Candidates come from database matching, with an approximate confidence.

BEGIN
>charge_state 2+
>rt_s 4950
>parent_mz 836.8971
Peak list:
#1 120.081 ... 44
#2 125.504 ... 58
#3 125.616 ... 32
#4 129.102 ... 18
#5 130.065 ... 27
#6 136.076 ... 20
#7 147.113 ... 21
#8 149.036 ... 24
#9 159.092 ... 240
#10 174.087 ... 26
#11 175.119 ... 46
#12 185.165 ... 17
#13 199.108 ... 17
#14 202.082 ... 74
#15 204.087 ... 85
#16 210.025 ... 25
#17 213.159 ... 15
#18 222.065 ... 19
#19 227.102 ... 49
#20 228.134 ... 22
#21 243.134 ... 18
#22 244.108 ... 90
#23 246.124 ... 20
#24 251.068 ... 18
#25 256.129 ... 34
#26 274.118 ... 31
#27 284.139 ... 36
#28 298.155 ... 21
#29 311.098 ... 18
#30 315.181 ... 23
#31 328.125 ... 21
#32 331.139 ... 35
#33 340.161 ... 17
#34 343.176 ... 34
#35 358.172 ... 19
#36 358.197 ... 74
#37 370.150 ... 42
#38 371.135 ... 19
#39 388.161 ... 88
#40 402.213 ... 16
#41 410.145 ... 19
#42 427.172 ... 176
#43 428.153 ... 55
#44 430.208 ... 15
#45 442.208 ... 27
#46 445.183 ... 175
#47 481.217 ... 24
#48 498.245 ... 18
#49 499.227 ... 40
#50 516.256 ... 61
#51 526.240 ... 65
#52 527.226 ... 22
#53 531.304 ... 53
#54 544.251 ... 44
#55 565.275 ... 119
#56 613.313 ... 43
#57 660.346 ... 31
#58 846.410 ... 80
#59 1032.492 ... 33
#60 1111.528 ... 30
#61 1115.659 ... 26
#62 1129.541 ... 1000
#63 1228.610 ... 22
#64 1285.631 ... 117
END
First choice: NSWGVPWGEEGWLR [99%]
Modified residues: none | Molecular formula: C78H105N21O21 | Theoretical neutral mass: 1671.7794 Da | Explained intensity: 75% | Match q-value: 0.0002 | Measured neutral mass: 1671.780 Da
Interpreted peaks:
immonium W 159.092
a2 174.087
y1 175.119
b2 202.082
internal-WG 244.108
internal-SW-CO 246.124
internal-SW 274.118
internal-PW 284.139
internal-SWG 331.139
internal-WGV 343.176
b3-H2O 370.150
b3-NH3 371.135
b3 388.161
b4-H2O 427.172
b4-NH3 428.153
internal-SWGV 430.208
b4 445.183
a5 516.256
b5-H2O 526.240
b5-NH3 527.226
y4 531.304
b5 544.251
y9^2 565.275
y5 660.346
y7 846.410
y8 1032.492
y9-H2O 1111.528
y9 1129.541
y10 1228.610
y11 1285.631

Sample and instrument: Sample organism: Porites lobata. Conditions of this sample: material: coral fragment; extract: host S9 post-mitochondrial protein fraction, tryptic digest. The proteins had been digested by trypsin. Setup: Q Exactive, HCD.